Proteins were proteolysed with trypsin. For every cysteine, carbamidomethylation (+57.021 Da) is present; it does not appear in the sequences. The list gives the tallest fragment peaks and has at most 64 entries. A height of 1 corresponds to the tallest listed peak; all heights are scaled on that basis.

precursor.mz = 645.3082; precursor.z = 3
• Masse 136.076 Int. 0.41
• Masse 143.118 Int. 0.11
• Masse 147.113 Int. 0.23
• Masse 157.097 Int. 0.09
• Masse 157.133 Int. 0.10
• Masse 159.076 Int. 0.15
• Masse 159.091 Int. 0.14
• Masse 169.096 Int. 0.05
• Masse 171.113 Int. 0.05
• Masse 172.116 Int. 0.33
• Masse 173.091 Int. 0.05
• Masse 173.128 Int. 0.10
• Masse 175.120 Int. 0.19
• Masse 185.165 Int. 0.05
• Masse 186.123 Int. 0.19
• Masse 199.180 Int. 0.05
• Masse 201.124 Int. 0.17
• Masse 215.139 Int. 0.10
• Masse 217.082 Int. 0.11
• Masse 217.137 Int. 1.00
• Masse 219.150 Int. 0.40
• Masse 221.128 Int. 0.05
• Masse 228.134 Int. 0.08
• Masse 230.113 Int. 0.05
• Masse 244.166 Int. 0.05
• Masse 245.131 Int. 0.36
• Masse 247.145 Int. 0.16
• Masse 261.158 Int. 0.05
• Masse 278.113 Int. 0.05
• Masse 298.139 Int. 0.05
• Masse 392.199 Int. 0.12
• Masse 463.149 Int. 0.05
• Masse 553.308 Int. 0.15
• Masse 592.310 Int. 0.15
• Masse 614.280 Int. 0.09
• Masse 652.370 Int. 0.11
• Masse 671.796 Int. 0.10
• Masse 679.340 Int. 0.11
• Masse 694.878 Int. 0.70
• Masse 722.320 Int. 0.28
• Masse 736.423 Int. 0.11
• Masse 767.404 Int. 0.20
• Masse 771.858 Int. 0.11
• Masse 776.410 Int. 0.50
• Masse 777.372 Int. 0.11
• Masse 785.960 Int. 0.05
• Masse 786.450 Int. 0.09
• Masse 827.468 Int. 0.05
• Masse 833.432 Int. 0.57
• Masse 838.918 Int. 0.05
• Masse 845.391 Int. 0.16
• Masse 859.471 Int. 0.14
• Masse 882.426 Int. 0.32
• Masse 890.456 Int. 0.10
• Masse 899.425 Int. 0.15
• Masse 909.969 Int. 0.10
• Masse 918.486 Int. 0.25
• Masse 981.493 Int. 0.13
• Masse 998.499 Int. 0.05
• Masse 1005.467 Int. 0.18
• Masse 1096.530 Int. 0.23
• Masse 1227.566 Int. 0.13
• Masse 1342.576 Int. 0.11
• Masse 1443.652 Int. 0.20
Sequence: MIFVTDMDVDDVSYRK
Certainty: 0.99
Modifications: none
Error: +3.4 ppm
Matched intensity: 52%
Measured neutral mass: 1932.903 Da
Peak assignments: 136.08 Imm-Y, 147.11 y(1), 173.13 int(VT-CO), 201.12 int(VT), 217.08 int(TD), 217.14 a(2), 219.15 int(FV-CO), 245.13 b(2), 247.15 int(FV), 261.16 int(IF), 392.20 b(3), 463.15 int(TDMD), 553.31 y(4), 592.31 b(5), 614.28 y(10)^2, 652.37 y(5), 671.80 y(11)^2, 722.32 y(12)^2, 767.40 y(6), 771.86 y(13)^2, 845.39 y(14)^2, 882.43 y(7), 981.49 y(8), 1096.53 y(9), 1227.57 y(10), 1342.58 y(11), 1443.65 y(12)